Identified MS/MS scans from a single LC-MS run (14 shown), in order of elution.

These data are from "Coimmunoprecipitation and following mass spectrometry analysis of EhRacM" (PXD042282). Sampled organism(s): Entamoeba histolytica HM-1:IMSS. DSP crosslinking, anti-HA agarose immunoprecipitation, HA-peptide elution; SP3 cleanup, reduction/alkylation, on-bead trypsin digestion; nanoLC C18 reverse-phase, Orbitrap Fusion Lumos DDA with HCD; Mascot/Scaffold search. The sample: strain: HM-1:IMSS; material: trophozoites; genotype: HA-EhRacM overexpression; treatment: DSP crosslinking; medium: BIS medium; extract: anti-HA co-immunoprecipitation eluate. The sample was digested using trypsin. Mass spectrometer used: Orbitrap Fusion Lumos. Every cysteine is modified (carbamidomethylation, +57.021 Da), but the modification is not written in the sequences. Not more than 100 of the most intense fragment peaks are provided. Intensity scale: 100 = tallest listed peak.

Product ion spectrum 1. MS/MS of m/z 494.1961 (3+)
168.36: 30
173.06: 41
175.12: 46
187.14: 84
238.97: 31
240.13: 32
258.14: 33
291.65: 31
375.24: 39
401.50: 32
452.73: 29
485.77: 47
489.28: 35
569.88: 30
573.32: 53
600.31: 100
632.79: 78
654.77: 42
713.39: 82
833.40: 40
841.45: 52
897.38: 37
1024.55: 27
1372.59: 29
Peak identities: 175.12 (y1); 375.24 (y3); 489.28 (y4); 654.77 (y11(2+)); 173.06 (b2); 833.40 (y7-CH4SO)
Likeliest peptide: GDCGGHCM(ox)TNISR (fairly high, 90%)
From protein: VWFA domain-containing protein (EHI_081290, C4M5B4)
Location: 69-81
Protein's organism: Entamoeba histolytica

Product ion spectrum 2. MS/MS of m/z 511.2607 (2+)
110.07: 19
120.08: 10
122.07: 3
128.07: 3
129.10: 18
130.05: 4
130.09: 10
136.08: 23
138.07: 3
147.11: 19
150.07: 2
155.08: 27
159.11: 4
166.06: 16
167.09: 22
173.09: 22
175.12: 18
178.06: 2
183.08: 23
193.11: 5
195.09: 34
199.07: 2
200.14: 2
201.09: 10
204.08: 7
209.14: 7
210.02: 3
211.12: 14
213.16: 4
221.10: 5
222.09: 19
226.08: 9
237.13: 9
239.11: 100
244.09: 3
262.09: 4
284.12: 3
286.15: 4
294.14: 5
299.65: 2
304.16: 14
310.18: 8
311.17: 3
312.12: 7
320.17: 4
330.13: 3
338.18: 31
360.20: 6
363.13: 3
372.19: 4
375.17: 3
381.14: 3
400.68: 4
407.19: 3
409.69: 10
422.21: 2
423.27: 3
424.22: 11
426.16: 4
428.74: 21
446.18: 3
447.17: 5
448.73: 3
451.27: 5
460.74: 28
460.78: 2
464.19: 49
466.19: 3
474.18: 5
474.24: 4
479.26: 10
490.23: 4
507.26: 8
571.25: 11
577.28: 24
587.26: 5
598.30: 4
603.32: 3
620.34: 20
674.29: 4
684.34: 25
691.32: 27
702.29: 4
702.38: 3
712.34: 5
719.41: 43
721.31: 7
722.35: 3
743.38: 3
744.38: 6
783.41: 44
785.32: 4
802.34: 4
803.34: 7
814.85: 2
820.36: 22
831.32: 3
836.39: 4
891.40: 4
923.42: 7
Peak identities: 147.11 (y1); 310.18 (y2); 424.22 (y3); 571.25 (y4); 684.34 (y5); 783.41 (y6); 460.74 (y7(2+)); 239.11 (b2); 338.18 (b3); 451.27 (b4); 598.30 (b5); 299.65 (b5(2+)); 712.34 (b6); 129.10 (y1-H2O); 130.09 (y1-NH3); 407.19 (y3-NH3); 507.26 (y4-CH4SO); 620.34 (y5-CH4SO); 719.41 (y6-CH4SO); 428.74 (y7-CH4SO(2+)); 221.10 (b2-H2O); 320.17 (b3-H2O); 211.12 (a2); 423.27 (a4); 479.26 (precursor-CH4SO(2+)); 360.20 (VIM(ox) internal); 375.17 (IM(ox)N internal); 474.24 (VIM(ox)N internal); 110.07 (imm(H)); 136.08 (imm(Y))
Likeliest peptide: THVIM(ox)NYK (high, 99%)
From protein: Calreticulin (CRT, P83003)
Location: 136-143
Protein's organism: Entamoeba histolytica

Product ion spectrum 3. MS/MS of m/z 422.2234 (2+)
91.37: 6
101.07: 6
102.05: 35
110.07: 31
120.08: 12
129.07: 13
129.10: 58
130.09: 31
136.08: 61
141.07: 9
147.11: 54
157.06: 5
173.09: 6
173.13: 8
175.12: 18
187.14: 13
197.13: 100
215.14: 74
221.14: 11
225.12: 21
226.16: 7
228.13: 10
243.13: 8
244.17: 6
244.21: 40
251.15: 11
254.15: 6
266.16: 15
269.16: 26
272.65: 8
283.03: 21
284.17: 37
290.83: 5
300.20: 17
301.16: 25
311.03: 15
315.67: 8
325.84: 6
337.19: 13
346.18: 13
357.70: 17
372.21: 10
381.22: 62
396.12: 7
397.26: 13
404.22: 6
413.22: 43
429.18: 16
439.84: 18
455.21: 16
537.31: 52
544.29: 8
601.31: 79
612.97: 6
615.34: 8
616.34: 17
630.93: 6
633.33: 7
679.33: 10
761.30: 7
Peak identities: 147.11 (y1); 284.17 (y2); 397.26 (y3); 544.29 (y4); 272.65 (y4(2+)); 601.31 (y5); 301.16 (y5(2+)); 357.70 (y6(2+)); 243.13 (b2); 129.10 (y1-H2O); 130.09 (y1-NH3); 266.16 (y2-H2O); 537.31 (y5-CH4SO); 269.16 (y5-CH4SO(2+)); 225.12 (b2-H2O); 429.18 (b4-H2O); 633.33 (b6-CH4SO); 679.33 (b6-H2O); 102.05 (a1); 215.14 (a2); 413.22 (precursor-H2O(2+)); 455.21 (GM(ox)LH internal); 110.07 (imm(H))
Likeliest peptide: ELGM(ox)LHK (high, 99%)
From protein: serine--tRNA ligase (EHI_092640, C4LV24)
Location: 59-65
Protein's organism: Entamoeba histolytica

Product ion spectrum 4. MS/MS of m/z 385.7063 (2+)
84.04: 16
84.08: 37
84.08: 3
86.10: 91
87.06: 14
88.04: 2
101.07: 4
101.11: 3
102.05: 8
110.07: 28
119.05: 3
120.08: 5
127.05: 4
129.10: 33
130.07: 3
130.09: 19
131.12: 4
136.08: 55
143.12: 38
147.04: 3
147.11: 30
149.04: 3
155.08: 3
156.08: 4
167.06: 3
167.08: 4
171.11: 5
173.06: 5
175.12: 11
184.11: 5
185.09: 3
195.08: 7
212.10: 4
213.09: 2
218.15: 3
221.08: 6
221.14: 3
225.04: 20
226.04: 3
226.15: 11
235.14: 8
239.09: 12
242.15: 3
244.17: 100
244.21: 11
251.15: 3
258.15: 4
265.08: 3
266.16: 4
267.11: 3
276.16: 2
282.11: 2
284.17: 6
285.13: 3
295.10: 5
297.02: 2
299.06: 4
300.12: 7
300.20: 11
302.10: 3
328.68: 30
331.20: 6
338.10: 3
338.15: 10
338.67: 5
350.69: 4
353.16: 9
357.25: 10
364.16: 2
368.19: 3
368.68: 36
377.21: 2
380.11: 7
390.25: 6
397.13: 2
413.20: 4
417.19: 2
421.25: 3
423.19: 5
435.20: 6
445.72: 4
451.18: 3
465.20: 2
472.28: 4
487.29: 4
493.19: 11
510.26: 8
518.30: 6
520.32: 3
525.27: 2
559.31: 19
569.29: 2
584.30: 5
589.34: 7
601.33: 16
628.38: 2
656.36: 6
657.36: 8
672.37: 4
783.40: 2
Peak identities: 147.11 (y1); 244.17 (y2); 357.25 (y3); 472.28 (y4); 559.31 (y5); 656.36 (y6); 328.68 (y6(2+)); 212.10 (b2); 129.10 (y1-H2O); 130.09 (y1-NH3); 226.15 (y2-H2O); 195.08 (b2-NH3); 282.11 (b3-NH3); 397.13 (b4-NH3); 87.06 (a1); 184.11 (a2); 300.12 (PSD internal); 413.20 (PSDL internal); 84.08 (imm(K-NH3)); 86.10 (imm(L/I)); 88.04 (imm(D)); 101.11 (imm(K))
Likeliest peptide: NPSDLPK (high, 99%)

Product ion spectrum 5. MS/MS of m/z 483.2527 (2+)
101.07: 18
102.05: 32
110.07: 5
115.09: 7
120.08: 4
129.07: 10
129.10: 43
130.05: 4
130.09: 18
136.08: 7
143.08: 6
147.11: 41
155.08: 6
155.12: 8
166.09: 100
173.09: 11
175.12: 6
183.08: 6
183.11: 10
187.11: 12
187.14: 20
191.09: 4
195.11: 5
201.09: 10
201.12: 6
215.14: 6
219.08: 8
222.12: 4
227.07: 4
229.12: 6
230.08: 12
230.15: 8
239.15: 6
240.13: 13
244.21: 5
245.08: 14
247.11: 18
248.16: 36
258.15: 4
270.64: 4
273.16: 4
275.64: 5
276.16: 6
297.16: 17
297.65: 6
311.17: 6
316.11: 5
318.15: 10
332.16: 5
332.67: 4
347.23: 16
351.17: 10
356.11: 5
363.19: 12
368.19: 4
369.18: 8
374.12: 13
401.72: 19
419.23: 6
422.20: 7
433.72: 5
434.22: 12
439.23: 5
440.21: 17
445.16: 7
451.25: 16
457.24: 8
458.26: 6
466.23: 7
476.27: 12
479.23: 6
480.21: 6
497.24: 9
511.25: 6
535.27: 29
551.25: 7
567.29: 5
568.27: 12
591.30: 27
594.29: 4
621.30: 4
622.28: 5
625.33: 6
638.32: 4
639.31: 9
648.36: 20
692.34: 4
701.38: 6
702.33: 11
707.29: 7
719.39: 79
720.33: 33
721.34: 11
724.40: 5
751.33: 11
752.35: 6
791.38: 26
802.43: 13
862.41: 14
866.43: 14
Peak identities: 147.11 (y1); 276.16 (y2); 363.19 (y3); 434.22 (y4); 535.27 (y5); 648.36 (y6); 719.39 (y7); 866.43 (y8); 433.72 (y8(2+)); 247.11 (b2); 318.15 (b3); 129.10 (y1-H2O); 130.09 (y1-NH3); 258.15 (y2-H2O); 701.38 (y7-H2O); 802.43 (y8-CH4SO); 401.72 (y8-CH4SO(2+)); 183.11 (b2-CH4SO); 451.25 (precursor-CH4SO(2+)); 332.16 (M(ox)AL internal); 102.05 (imm(E))
Likeliest peptide: VM(ox)ALTASEK (high, 99%)
Apparently also in the isolation window: QKEAQAAEDEVTK (3+, m/z 482.91): 248.16 (y2); 347.23 (y3); 457.24 (b4); 476.27 (y4); 591.30 (y5); 791.38 (y7); 862.41 (y8)

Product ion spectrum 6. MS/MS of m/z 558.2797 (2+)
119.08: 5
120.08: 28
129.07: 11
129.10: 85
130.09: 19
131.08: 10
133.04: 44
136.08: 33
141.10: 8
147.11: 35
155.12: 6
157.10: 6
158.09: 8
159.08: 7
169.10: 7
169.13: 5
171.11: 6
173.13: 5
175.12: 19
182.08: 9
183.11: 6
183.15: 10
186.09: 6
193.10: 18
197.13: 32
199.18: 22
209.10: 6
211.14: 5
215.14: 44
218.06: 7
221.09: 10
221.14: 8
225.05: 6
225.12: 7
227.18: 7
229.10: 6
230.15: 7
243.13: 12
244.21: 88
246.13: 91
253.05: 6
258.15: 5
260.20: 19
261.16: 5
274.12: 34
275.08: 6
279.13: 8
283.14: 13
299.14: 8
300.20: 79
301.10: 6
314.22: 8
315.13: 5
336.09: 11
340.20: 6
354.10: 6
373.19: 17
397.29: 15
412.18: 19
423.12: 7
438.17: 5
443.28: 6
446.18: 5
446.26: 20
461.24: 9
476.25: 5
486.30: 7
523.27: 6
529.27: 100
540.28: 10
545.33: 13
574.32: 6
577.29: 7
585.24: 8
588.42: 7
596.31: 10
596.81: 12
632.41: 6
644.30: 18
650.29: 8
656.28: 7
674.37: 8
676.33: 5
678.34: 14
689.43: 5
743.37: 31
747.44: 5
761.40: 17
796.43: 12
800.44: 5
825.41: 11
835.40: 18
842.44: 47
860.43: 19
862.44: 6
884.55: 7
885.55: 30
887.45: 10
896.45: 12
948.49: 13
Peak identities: 175.12 (y1); 529.27 (y4); 644.30 (y5); 743.37 (y6); 842.44 (y7); 274.12 (b2); 373.19 (b3); 158.09 (y1-NH3); 825.41 (y7-NH3); 133.04 (a1); 246.13 (a2)
Likeliest peptide: CLVVDPQER (high, 99%)
From protein: Protein kinase, putative (EHI_053060, C4M3C4)
Location: 388-396
Protein's organism: Entamoeba histolytica

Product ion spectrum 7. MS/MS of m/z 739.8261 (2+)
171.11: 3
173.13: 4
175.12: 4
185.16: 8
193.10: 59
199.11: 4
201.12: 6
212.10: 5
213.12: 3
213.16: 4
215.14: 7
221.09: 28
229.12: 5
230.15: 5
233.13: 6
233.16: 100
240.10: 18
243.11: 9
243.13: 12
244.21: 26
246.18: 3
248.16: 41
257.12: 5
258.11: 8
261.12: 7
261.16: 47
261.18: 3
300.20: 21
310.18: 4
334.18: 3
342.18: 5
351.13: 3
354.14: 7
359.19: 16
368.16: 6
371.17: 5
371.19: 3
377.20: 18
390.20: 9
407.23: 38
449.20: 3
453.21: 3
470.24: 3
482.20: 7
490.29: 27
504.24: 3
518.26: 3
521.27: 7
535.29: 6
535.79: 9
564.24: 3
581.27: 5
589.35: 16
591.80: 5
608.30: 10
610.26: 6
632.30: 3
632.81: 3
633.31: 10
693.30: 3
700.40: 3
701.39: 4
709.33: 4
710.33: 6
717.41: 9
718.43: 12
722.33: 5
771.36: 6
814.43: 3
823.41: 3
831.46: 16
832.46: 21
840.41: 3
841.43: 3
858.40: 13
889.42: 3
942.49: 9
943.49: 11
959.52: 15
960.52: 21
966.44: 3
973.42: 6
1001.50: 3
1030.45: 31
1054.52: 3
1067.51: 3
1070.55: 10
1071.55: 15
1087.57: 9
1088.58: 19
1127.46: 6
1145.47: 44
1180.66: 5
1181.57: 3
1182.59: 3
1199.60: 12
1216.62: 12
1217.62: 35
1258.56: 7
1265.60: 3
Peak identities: 310.18 (y2); 407.23 (y3); 521.27 (y4); 608.30 (y5); 771.36 (y6); 858.40 (y7); 973.42 (y8); 1030.45 (y9); 1145.47 (y10); 1258.56 (y11); 221.09 (b2); 334.18 (b3); 449.20 (b4); 390.20 (y3-NH3); 504.24 (y4-NH3); 1127.46 (y10-H2O); 564.24 (y10-H2O(2+)); 193.10 (a2)
Likeliest peptide: GYIDGDSYSNPYK (high, 99%)
From protein: Uncharacterized protein (EHI_164800, C4M1X3)
Location: 568-580
Protein's organism: Entamoeba histolytica

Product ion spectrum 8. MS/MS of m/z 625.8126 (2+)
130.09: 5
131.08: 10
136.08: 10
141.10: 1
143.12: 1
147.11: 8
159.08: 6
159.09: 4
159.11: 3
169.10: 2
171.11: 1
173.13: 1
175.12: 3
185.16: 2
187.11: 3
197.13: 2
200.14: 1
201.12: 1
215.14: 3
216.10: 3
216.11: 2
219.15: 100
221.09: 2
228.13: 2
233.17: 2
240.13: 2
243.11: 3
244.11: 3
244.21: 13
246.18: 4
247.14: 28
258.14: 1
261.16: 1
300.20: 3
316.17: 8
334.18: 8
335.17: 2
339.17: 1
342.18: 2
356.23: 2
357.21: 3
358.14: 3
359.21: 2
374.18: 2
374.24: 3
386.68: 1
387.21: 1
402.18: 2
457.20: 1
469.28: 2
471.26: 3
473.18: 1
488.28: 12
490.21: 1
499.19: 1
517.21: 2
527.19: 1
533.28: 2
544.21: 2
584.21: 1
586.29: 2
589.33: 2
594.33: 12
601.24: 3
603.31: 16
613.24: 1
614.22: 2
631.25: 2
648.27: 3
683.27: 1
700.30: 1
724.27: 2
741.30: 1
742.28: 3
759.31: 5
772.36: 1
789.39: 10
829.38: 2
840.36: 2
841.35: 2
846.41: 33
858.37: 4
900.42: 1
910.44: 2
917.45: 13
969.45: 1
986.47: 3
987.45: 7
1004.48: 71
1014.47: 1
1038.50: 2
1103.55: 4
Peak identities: 147.11 (y1); 246.18 (y2); 374.24 (y3); 488.28 (y4); 603.31 (y5); 789.39 (y6); 846.41 (y7); 917.45 (y8); 1004.48 (y9); 1103.55 (y10); 247.14 (b2); 334.18 (b3); 130.09 (y1-NH3); 356.23 (y3-H2O); 357.21 (y3-NH3); 471.26 (y4-NH3); 586.29 (y5-NH3); 772.36 (y6-NH3); 386.68 (y6-NH3(2+)); 829.38 (y7-NH3); 900.42 (y8-NH3); 986.47 (y9-H2O); 987.45 (y9-NH3); 316.17 (b3-H2O); 387.21 (b4-H2O); 219.15 (a2); 131.08 (SA-CO internal); 159.08 (SA internal); 159.11 (VS-CO internal); 169.10 (VS-H2O internal); 187.11 (VS internal); 200.14 (QV-CO internal); 216.10 (SAG internal); 216.11 (GW-CO internal); 228.13 (QV internal); 240.13 (VSA-H2O internal); 243.11 (NQ internal); 244.11 (GW internal); 258.14 (VSA internal); 342.18 (NQV internal); 358.14 (DNQ internal); 402.18 (SAGW internal); 457.20 (DNQV internal); 473.18 (GWDN internal); 544.21 (WDNQ internal); 159.09 (imm(W))
Likeliest peptide: FVSAGWDNQVK (high, 99%)

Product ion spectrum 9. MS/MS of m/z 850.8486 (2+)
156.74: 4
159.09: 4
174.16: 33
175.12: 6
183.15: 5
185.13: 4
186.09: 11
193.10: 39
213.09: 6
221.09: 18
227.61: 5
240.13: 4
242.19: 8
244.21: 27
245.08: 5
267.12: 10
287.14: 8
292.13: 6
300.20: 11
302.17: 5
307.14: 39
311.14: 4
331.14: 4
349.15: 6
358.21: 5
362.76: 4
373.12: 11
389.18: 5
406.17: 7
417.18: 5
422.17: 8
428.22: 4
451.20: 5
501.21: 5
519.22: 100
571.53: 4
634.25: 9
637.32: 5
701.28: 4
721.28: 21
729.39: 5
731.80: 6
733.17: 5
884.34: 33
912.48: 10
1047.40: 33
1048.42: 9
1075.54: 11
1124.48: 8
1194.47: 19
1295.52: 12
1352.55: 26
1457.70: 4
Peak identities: 307.14 (y2); 422.17 (y3); 519.22 (y4); 634.25 (y5); 721.28 (y6); 884.34 (y7); 1047.40 (y8); 1194.47 (y9); 1295.52 (y10); 1352.55 (y11); 221.09 (b2); 349.15 (b3); 406.17 (b4); 501.21 (y4-H2O); 731.80 (y12-H2O(2+)); 331.14 (b3-H2O); 193.10 (a2); 186.09 (QG internal); 213.09 (DP internal); 287.14 (QGT internal); 292.13 (YQ internal); 373.12 (PDC internal)
Likeliest peptide: GYQGTFYYSDPDCK (high, 99%)
From protein: Uncharacterized protein (EHI_110000, C4M3L8)
Location: 160-173
Protein's organism: Entamoeba histolytica

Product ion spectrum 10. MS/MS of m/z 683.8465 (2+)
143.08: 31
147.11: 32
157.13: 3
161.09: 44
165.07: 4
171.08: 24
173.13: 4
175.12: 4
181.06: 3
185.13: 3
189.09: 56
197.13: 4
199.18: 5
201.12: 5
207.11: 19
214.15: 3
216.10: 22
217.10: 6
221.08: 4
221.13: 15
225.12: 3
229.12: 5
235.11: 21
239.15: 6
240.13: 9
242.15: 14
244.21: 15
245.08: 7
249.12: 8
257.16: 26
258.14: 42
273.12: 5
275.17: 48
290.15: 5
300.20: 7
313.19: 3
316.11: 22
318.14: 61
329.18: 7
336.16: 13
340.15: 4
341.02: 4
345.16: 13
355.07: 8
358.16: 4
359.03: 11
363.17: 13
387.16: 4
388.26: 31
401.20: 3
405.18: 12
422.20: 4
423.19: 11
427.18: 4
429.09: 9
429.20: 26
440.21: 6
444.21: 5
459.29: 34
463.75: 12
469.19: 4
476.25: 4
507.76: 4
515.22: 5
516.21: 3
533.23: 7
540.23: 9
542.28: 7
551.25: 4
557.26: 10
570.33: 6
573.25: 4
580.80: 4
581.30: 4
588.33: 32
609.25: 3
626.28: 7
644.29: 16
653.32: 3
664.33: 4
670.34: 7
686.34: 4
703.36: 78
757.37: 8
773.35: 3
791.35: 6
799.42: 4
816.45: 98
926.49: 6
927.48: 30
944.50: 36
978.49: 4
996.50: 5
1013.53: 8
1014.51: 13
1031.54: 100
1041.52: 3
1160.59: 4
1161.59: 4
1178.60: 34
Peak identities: 147.11 (y1); 275.17 (y2); 388.26 (y3); 459.29 (y4); 588.33 (y5); 703.36 (y6); 816.45 (y7); 944.50 (y8); 1031.54 (y9); 1178.60 (y10); 189.09 (b2); 336.16 (b3); 423.19 (b4); 551.25 (b5); 664.33 (b6); 257.16 (y2-H2O); 258.14 (y2-NH3); 570.33 (y5-H2O); 686.34 (y6-NH3); 799.42 (y7-NH3); 926.49 (y8-H2O); 927.48 (y8-NH3); 463.75 (y8-H2O(2+)); 1013.53 (y9-H2O); 1014.51 (y9-NH3); 507.76 (y9-NH3(2+)); 1160.59 (y10-H2O); 1161.59 (y10-NH3); 580.80 (y10-H2O(2+)); 171.08 (b2-H2O); 318.14 (b3-H2O); 405.18 (b4-H2O); 533.23 (b5-H2O); 161.09 (a2); 157.13 (AI-CO internal); 185.13 (AI internal); 201.12 (LD-CO internal); 207.11 (FS-CO internal); 214.15 (QL-CO internal); 216.10 (SQ internal); 217.10 (FS-H2O internal); 221.13 (TF-CO internal); 229.12 (LD internal); 235.11 (FS internal); 242.15 (QL internal); 245.08 (DE internal); 249.12 (TF internal); 313.19 (AIQ internal); 316.11 (DEA internal); 329.18 (SQL internal); 340.15 (LDE-H2O internal); 345.16 (FSQ-H2O internal); 358.16 (LDE internal); 363.17 (FSQ internal); 429.20 (LDEA internal); 444.21 (SQLD internal); 476.25 (FSQL internal); 581.30 (y10-H2O(2+) M+1)
Likeliest peptide: STFSQLDEAIQK (high, 99%)

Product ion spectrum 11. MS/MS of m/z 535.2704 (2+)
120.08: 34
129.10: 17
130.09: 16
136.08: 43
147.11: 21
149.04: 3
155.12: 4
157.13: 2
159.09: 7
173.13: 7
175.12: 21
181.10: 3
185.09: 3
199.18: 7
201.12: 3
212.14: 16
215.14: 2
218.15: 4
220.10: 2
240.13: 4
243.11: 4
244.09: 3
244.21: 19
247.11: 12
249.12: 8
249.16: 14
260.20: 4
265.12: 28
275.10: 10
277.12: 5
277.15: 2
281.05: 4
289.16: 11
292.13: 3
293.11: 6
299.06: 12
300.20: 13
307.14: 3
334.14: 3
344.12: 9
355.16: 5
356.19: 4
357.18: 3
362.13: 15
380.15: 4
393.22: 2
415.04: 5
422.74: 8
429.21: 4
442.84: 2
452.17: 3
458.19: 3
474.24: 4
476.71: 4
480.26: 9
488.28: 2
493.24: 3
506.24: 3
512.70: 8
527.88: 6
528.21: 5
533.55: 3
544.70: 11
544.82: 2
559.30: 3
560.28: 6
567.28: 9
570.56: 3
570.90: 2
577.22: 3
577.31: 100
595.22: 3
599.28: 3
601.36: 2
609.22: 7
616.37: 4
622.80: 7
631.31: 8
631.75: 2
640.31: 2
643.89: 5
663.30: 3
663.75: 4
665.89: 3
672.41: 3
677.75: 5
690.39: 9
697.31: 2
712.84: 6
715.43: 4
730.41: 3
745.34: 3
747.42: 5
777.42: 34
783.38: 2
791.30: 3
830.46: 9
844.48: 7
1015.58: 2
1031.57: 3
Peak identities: 175.12 (y1); 393.22 (y3); 480.26 (y4); 577.31 (y5); 289.16 (y5(2+)); 690.39 (y6); 777.42 (y7); 293.11 (b2); 380.15 (b3); 559.30 (y5-H2O); 560.28 (y5-NH3); 275.10 (b2-H2O); 362.13 (b3-H2O); 265.12 (a2); 173.13 (SL-CO internal); 185.09 (PS internal); 201.12 (SL internal); 120.08 (imm(F)); 136.08 (imm(Y))
Likeliest peptide: EYSLPSFAR (high, 99%)

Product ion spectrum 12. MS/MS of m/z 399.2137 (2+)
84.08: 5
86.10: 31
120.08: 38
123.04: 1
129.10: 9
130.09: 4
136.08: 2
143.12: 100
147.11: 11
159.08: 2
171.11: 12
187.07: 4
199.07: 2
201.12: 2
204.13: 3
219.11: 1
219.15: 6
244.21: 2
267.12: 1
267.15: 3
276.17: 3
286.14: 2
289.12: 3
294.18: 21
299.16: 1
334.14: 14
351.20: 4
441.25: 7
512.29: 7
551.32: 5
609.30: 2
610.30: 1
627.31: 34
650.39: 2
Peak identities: 147.11 (y1); 294.18 (y2); 441.25 (y3); 512.29 (y4); 627.31 (y5); 171.11 (b2); 286.14 (b3); 129.10 (y1-H2O); 130.09 (y1-NH3); 276.17 (y2-H2O); 609.30 (y5-H2O); 143.12 (a2); 159.08 (DA-CO internal); 187.07 (DA internal); 219.11 (AF internal); 334.14 (DAF internal); 84.08 (imm(K-NH3)); 86.10 (imm(L/I)); 120.08 (imm(F))
Likeliest peptide: GIDAFFK (high, 99%)
From protein: Diaphanous protein, homolog 1, putative (EHI_118260, C4LZ08)
Location: 188-194
Protein's organism: Entamoeba histolytica

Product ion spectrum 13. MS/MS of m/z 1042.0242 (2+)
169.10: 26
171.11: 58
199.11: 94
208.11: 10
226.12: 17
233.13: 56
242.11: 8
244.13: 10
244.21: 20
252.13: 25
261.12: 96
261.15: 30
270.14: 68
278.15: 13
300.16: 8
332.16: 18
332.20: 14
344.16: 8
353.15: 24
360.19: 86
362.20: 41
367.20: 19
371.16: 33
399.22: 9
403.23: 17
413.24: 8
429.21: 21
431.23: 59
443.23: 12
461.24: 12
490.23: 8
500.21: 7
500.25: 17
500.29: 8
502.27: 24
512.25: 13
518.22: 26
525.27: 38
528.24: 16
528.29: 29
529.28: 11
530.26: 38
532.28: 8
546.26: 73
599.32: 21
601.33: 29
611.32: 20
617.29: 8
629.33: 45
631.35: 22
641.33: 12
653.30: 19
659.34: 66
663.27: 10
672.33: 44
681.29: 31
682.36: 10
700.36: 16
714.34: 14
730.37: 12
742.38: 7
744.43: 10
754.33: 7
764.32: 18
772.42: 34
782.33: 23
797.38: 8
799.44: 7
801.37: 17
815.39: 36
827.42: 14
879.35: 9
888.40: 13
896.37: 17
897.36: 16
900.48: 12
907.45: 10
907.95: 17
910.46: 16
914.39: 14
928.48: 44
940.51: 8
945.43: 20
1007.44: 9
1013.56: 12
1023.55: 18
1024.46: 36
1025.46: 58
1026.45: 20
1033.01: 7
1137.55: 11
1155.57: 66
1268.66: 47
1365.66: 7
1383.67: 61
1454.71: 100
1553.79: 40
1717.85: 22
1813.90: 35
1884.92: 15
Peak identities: 261.15 (y2); 362.20 (y3); 525.27 (y4); 672.33 (y5); 801.37 (y6); 888.40 (y7); 945.43 (y8); 1155.57 (y10); 1268.66 (y11); 1383.67 (y12); 1454.71 (y13); 1553.79 (y14); 1813.90 (y16); 907.45 (y16(2+)); 1884.92 (y17); 199.11 (b2); 270.14 (b3); 367.20 (b4); 530.26 (b5); 629.33 (b6); 700.36 (b7); 815.39 (b8); 928.48 (b9); 244.13 (y2-NH3); 1024.46 (y9-H2O); 1025.46 (y9-NH3); 1137.55 (y10-H2O); 1365.66 (y12-H2O); 252.13 (b3-H2O); 512.25 (b5-H2O); 611.32 (b6-H2O); 682.36 (b7-H2O); 797.38 (b8-H2O); 910.46 (b9-H2O); 1023.55 (b10-H2O); 171.11 (a2); 502.27 (a5); 601.33 (a6); 900.48 (a9); 1033.01 (precursor-H2O(2+)); 169.10 (PA internal); 233.13 (PY-CO internal); 242.11 (PGS internal); 261.12 (PY internal); 300.16 (ADL internal); 332.16 (APY internal); 360.19 (PYV internal); 371.16 (PGSE internal); 399.22 (VADL internal); 413.24 (ADLI internal); 429.21 (PAPY internal); 431.23 (APYV internal); 518.22 (PGSEF internal); 546.26 (PYVAD internal); 599.32 (PAPYVA internal); 659.34 (PYVADL internal); 681.29 (PGSEFY internal); 907.95 (y16(2+) M+1)
Likeliest peptide: TPAPYVADLIPGSEFYTNK (high, 99%)
From protein: Adenylyl cyclase-associated protein (EHI_136150, C4M295)
Location: 159-177
Protein's organism: Entamoeba histolytica

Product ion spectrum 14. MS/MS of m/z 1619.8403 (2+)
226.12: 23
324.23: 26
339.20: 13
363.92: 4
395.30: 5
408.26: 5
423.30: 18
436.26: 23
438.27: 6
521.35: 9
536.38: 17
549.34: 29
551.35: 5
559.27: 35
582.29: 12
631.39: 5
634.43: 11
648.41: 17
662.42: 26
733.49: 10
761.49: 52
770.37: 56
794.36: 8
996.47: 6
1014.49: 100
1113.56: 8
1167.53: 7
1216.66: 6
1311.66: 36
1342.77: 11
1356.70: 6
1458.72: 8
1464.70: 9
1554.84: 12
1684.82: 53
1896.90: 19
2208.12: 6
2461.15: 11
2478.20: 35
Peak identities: 559.27 (y5); 770.37 (y7); 1014.49 (y9); 1113.56 (y10); 1311.66 (y12); 1458.72 (y13); 1684.82 (y15); 1896.90 (y17); 339.20 (b3); 436.26 (b4); 549.34 (b5); 662.42 (b6); 761.49 (b7); 1342.77 (b12); 996.47 (y9-H2O); 2461.15 (y22-NH3); 408.26 (a4); 521.35 (a5); 634.43 (a6); 733.49 (a7); 226.12 (PQ internal); 324.23 (PIL internal); 423.30 (PILV internal); 438.27 (VPLQ internal); 582.29 (PLQNE internal); 648.41 (PQPILV internal)
Likeliest peptide: LPQPILVPLQNEPDPEFPTVPFPNPEEGK (fairly high, 90%)
From protein: Phosphoglucomutase/phosphomannomutase family protein (EHI_185280, C4M3Z6)
Location: 261-289
Protein's organism: Entamoeba histolytica